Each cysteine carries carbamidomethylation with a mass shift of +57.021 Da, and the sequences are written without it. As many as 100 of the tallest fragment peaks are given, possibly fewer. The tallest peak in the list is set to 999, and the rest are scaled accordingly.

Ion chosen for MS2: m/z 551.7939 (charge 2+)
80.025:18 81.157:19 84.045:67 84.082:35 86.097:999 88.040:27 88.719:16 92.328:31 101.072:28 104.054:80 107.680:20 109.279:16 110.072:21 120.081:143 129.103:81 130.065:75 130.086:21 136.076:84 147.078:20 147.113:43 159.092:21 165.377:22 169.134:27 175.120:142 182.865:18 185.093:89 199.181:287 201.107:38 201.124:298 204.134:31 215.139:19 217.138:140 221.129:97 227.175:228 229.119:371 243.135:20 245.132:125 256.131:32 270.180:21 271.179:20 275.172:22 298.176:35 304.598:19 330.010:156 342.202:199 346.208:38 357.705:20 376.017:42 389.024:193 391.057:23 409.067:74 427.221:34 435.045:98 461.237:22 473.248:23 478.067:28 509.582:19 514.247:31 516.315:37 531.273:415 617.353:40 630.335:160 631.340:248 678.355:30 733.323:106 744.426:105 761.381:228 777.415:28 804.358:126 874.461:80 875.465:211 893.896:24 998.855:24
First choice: DLLMVPMQR, 99%
Formula: C47H83N13O13S2
Monoisotopic mass: 1101.5675 Da
Precursor mass error: +5.2 ppm
Backbone bonds with an ion: 5 of 8
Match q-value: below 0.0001
Source protein: Proto-oncogene vav (Vav1, P27870)
Location: 324-332
Taxon: Mus musculus
Measured neutral mass: 1101.573 Da
Residues whose order the peaks leave open: D1-L2, P6-Q8
Explained peaks: 84.045 imm. Q-NH3 | 86.097 imm. L/I | 88.040 a1 | 101.072 imm. Q | 104.054 imm. M | 175.120 y1 | 201.124 a2 | 217.138 internal LM-CO | 229.119 b2 | 245.132 internal LM | 342.202 b3 | 473.248 b4 | 514.247 y4-NH3 | 531.273 y4 | 630.335 y5 | 761.381 y6 | 874.461 y7
Likely interfering peptide: ILMLGLDAAGK (2+), giving 147.113 y1 | 204.134 y2 | 227.175 b2 | 275.172 y3 | 346.208 y4 | 461.237 y5 | 631.340 y7 | 744.426 y8 | 875.465 y9

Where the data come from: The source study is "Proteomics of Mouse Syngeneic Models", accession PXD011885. Species: Mus musculus. Cleaved with trypsin. Measured on Q Exactive (HCD).